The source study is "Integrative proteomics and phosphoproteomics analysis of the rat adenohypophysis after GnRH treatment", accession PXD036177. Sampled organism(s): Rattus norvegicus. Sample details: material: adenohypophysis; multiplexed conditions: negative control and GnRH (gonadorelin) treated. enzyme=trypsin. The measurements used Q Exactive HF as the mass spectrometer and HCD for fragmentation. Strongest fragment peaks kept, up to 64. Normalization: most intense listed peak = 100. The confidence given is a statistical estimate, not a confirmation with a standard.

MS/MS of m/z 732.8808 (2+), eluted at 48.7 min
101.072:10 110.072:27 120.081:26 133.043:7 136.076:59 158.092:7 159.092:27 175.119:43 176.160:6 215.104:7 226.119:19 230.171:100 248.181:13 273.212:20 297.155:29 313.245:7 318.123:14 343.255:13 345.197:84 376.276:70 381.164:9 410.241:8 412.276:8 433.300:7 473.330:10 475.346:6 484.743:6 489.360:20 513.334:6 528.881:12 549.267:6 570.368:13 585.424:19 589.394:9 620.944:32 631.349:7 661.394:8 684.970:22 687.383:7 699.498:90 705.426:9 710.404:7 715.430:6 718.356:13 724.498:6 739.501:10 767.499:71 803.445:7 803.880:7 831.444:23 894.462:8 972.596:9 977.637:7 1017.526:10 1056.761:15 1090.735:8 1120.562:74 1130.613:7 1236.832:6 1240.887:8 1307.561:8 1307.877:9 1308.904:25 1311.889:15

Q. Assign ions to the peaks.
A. intact tag = 230.17, b(1)+ = 345.20, y(8)+ = 1120.56, y(1)+ = 175.12, immonium W = 159.09, immonium F = 120.08, b(5)+ = 831.44, y(2)-NH3+ = 318.12, b(4)+ = 718.36, b(6)+ = 1017.53, y(6)+ = 894.46, immonium C(cam) = 133.04, b(7)+ = 1130.61, y(1)-NH3+ = 158.09

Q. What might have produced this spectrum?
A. (+229.16)-DPEFLWLC(+57.02)R [high]

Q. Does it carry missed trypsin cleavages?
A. The peptide contains none.

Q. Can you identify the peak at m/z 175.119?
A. At m/z 175.119: y(1)+, corresponding to the last residue (R), charge 1+.

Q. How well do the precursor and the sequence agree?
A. The m/z calculates to 732.8790, so the error is +2.5 ppm.

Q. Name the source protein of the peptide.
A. Type II inositol 1,4,5-trisphosphate 5-phosphatase (Inpp5b, D4A2N2), residues 138 to 146.